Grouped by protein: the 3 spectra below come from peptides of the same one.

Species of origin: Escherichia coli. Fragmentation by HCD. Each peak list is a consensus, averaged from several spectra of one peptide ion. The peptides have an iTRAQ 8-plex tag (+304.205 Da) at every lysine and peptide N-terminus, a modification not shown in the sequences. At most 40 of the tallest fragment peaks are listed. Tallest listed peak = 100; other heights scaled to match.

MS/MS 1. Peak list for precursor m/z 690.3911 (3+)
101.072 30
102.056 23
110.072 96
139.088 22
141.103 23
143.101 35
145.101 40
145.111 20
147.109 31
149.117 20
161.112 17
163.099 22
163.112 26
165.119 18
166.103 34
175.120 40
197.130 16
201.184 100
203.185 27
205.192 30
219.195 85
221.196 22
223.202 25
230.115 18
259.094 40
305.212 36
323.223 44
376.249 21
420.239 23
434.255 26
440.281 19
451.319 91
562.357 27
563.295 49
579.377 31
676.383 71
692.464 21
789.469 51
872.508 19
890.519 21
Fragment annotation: {"451.319": "y(1)", "676.383": "b(3)", "789.469": "b(4)", "563.295": "b(2)", "305.212": "intact tag", "579.377": "y(2)", "101.072": "Q immonium", "562.357": "y(2)-17", "434.255": "b(1)", "102.056": "E immonium", "692.464": "y(3)", "890.519": "b(5)", "872.508": "b(5)-18"}
Candidate sequences: {"EELLTTQEELQK": "99%"}

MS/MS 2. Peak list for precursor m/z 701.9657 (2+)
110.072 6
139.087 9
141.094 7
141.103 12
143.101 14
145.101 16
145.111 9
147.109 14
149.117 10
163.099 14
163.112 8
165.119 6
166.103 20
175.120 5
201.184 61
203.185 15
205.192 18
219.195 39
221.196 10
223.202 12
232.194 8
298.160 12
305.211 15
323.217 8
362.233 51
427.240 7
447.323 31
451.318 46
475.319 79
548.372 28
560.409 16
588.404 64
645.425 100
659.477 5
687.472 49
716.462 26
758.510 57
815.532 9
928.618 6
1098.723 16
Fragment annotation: {"645.425": "y(3)", "475.319": "b(2)", "588.404": "b(3)", "758.510": "b(5)", "362.233": "b(1)", "687.472": "b(4)", "451.318": "y(1)", "447.323": "a(2)", "548.372": "y(2)", "716.462": "y(4)", "560.409": "a(3)", "305.211": "intact tag", "815.532": "y(5)", "928.618": "y(6)", "659.477": "a(4)"}
Candidate sequences: {"GLIVAPPK": "99%"}

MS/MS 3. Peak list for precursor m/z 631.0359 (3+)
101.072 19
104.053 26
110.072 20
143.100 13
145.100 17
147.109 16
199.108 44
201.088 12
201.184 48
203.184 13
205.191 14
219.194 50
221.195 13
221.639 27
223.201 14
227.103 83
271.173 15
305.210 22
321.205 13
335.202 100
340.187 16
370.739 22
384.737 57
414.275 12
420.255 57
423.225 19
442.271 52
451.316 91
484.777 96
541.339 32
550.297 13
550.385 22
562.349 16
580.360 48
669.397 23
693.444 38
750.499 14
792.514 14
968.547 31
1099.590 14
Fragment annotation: {"335.202": "b(3)^2", "484.777": "b(6)^2", "451.316": "y(1)", "384.737": "b(4)^2", "420.255": "b(5)^2", "442.271": "b(1)", "580.360": "y(2)", "693.444": "y(3)", "541.339": "b(2)", "968.547": "b(6)", "221.639": "b(1)^2", "104.053": "M immonium", "669.397": "b(3)", "305.210": "intact tag", "110.072": "H immonium", "101.072": "Q immonium", "562.349": "y(2)-18", "271.173": "b(2)^2", "1099.590": "b(7)", "792.514": "y(4)", "550.297": "b(7)^2", "414.275": "a(1)", "201.088": "int(AE)"}
Candidate sequences: {"HVQVAEMVIEK": "99%"}

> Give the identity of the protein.
Transcription termination factor Rho (rho, P0AG30).

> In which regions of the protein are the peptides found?
GLIVAPPK (174-181), HVQVAEMVIEK (239-249), EELLTTQEELQK (368-379).

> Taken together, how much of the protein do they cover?
Coverage by residue: 31 of 419 (7%).